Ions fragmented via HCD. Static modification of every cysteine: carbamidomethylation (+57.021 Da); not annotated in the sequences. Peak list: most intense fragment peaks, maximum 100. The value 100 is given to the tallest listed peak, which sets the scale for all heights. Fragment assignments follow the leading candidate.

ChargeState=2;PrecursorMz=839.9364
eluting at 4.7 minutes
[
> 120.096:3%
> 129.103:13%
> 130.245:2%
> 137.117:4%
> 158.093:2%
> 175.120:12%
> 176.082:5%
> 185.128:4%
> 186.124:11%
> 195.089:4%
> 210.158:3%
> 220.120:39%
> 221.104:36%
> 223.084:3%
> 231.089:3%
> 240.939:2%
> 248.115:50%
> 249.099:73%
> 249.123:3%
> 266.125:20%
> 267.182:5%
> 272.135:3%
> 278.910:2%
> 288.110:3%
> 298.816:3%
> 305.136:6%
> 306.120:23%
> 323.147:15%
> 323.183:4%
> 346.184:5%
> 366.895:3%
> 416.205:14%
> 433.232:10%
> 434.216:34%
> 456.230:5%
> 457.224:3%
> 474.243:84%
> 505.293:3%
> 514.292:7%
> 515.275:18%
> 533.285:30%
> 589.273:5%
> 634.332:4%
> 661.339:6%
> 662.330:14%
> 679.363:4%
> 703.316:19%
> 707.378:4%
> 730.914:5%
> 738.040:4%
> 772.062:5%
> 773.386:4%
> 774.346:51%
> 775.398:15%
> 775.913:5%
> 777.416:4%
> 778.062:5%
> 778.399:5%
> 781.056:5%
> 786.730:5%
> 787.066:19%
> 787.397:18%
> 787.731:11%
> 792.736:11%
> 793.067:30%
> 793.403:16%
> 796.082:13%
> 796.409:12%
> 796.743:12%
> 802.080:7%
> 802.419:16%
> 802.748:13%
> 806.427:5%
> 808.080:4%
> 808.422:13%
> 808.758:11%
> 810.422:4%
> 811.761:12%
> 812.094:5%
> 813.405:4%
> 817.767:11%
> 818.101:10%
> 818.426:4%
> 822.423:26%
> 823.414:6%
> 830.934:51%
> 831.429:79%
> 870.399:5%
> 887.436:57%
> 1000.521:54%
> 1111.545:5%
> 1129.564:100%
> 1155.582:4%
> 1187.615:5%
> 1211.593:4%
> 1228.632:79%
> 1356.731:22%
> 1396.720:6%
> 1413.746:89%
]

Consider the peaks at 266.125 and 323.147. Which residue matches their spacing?
Peak-to-peak difference 57.022; matches glycine (G), residue mass 57.021.

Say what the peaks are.
m/z 175.120: y1
m/z 346.184: y3
m/z 474.243: y4
m/z 589.273: y5
m/z 703.316: y6
m/z 774.346: y7
m/z 887.436: y8
m/z 1000.521: y9
m/z 1129.564: y10
m/z 1228.632: y11
m/z 1356.731: y12
m/z 1413.746: y13
m/z 707.378: y13++
m/z 775.913: y14++
m/z 266.125: b2
m/z 323.147: b3
m/z 158.093: y1-NH3
m/z 272.135: y2-NH3
m/z 456.230: y4-H2O
m/z 870.399: y8-NH3
m/z 1111.545: y10-H2O
m/z 1211.593: y11-NH3
m/z 1396.720: y13-NH3
m/z 248.115: b2-H2O
m/z 249.099: b2-NH3
m/z 305.136: b3-H2O
m/z 306.120: b3-NH3
m/z 433.232: b4-H2O
m/z 434.216: b4-NH3
m/z 533.285: b5-NH3
m/z 661.339: b6-H2O
m/z 662.330: b6-NH3
m/z 1187.615: b11-H2O
m/z 830.934: precursor-H2O++
m/z 831.429: precursor-NH3++
m/z 185.128: int. IA
m/z 186.124: int. GK
m/z 195.089: int. HG
m/z 323.183: int. HGK

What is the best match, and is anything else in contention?
QHGKVEIIANDQGNR
Assignment confidence: 99%

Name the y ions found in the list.
y1, y3, y4, y5, y6, y7, y8, y9, y10, y11, y12, y13 and y14.

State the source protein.
Heat shock-related 70 kDa protein 2 (HSPA2, P54652), residues 23 to 37; it is shared, with other genes numbering 4.